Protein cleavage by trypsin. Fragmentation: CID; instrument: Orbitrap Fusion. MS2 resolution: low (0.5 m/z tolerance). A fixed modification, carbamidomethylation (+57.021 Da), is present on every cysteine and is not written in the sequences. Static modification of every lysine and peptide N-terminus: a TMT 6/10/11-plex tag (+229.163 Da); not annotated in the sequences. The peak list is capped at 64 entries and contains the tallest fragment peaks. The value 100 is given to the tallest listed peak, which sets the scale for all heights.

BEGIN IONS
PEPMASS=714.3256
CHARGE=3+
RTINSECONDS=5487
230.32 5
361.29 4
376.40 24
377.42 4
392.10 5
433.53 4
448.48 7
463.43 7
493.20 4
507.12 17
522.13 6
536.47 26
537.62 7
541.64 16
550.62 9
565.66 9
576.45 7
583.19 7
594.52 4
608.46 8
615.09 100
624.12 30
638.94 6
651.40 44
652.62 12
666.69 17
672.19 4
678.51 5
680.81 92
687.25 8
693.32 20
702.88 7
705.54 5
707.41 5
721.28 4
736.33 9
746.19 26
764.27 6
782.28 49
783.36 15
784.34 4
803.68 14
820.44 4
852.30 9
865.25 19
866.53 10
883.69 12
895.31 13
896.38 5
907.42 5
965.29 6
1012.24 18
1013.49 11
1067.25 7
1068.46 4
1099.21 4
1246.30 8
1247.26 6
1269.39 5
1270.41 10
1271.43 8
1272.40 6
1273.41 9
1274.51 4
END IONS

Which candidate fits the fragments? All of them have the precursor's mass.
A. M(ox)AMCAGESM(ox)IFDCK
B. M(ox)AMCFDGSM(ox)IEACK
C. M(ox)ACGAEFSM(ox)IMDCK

Answer: C
Matched b and y fragment ions: 8 for A, 6 for B and 17 for C.

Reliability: 0.99
Peak identities: 376.40 (y1+) | 536.47 (y2+) | 651.40 (y3+) | 782.28 (y4+) | 895.31 (y5+) | 565.66 (y7++) | 638.94 (y8++) | 736.33 (b5+) | 865.25 (b6+) | 1012.24 (b7+) | 507.12 (b7++) | 550.62 (b8++) | 1246.30 (b9+) | 624.12 (b9++) | 746.19 (b11++) | 803.68 (b12++) | 883.69 (b13++) | 764.27 (y4-H2O+) | 615.09 (b9-H2O++) | 377.42 (y1+ M+1) | 537.62 (y2+ M+1) | 783.36 (y4+ M+1) | 896.38 (y5+ M+1) | 1247.26 (b9+ M+1)